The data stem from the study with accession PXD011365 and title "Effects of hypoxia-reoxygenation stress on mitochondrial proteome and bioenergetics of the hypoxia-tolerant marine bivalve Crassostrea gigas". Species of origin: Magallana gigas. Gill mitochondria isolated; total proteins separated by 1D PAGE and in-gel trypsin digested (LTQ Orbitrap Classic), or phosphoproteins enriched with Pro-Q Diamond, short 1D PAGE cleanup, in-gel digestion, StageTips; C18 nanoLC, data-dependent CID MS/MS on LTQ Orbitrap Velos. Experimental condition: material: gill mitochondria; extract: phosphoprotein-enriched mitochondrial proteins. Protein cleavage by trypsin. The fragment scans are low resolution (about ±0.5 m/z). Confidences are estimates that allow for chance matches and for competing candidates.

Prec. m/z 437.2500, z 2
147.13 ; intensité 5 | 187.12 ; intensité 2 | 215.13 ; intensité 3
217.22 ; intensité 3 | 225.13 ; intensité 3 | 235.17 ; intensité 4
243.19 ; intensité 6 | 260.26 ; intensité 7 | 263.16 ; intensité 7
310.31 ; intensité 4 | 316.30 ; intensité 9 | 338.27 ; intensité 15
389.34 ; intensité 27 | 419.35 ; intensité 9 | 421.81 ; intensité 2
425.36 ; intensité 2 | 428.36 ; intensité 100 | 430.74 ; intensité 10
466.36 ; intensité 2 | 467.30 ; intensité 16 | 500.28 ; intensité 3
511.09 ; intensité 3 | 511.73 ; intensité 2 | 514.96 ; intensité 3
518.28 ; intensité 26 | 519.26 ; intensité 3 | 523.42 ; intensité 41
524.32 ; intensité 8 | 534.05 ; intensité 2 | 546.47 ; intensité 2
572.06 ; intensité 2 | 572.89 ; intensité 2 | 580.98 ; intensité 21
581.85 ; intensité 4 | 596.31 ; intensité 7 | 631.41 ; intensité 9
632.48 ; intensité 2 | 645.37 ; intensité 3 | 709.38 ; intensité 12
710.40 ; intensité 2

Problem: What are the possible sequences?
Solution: ELLEEIK
How sure: fairly high

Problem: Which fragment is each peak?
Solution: 147.13 -> y1; 260.26 -> y2; 389.34 -> y3; 518.28 -> y4; 631.41 -> y5; 316.30 -> y5^2; 500.28 -> y4-H2O; 225.13 -> b2-H2O; 338.27 -> b3-H2O; 467.30 -> b4-H2O; 596.31 -> b5-H2O; 709.38 -> b6-H2O; 215.13 -> a2; 428.36 -> precursor-H2O^2; 519.26 -> y4 13C; 632.48 -> y5 13C

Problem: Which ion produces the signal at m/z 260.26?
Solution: The m/z 260.26 peak is y2, meaning the last 2 residues (IK), charge 1+.